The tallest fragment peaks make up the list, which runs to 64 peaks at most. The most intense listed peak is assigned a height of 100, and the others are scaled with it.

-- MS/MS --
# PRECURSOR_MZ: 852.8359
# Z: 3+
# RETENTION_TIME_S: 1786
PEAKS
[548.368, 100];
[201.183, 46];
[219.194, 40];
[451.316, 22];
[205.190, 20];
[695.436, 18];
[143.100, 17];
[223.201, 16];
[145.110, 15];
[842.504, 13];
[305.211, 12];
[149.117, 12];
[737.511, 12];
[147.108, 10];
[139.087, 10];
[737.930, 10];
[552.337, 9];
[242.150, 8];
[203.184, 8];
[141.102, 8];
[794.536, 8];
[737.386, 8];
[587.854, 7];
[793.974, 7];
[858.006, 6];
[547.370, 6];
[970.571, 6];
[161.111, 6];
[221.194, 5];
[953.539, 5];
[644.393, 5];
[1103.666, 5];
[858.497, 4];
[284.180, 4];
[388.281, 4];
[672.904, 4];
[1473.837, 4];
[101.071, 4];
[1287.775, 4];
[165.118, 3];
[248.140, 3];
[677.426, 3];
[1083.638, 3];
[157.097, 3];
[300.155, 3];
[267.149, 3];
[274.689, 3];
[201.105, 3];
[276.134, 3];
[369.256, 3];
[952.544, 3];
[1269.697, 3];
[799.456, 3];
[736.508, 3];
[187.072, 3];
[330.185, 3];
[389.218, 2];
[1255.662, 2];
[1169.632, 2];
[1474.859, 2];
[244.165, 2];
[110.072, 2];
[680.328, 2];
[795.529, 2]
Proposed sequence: [iTRAQ8plex]-K[iTRAQ8plex]GPPDALGEIQFFPK[iTRAQ8plex] [high, 99%]
Modifications: an iTRAQ 8-plex tag on the N-terminus, an iTRAQ 8-plex tag on K1 and an iTRAQ 8-plex tag on K15; Theoretical neutral mass: 2555.4880 Da; Mass error: -0.8 ppm; Bond coverage: 12 of 14; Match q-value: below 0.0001
Fragment assignments: 548.368 is y2, 451.316 is y1, 695.436 is y3, 842.504 is y4, 305.211 is cleaved tag, 737.511 is b1, 552.337 is b5^2, 242.150 is int. IQ, 794.536 is b2, 587.854 is b6^2, 793.974 is b10^2, 858.006 is b11^2, 970.571 is y5, 953.539 is y5-NH3, 644.393 is b7^2, 1103.666 is b5, 672.904 is b8^2, 1473.837 is b9, 101.071 is immonium Q, 1287.775 is b7, 248.140 is int. QF-CO, 677.426 is y3-H2O, 1083.638 is y6, 300.155 is int. DAL, 274.689 is y2^2, 276.134 is int. QF, 369.256 is b1^2, 1269.697 is y8, 187.072 is int. DA, 389.218 is int. IQF

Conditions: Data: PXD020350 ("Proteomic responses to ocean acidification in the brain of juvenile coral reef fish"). The sample was prepared from Acanthochromis polyacanthus. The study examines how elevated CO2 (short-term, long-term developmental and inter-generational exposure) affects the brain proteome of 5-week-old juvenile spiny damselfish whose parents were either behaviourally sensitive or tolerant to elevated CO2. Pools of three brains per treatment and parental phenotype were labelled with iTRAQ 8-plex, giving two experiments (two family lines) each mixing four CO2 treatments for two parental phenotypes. Sample details: material: whole brain; time: juvenile, 5 weeks old; extract: protein, tryptic peptides, SCX fractionated; mixed channels: control and elevated CO2 (short-term, long-term, inter-generational) for sensitive and tolerant parental phenotypes. Protease used: trypsin. Instrument used: Q Exactive HF.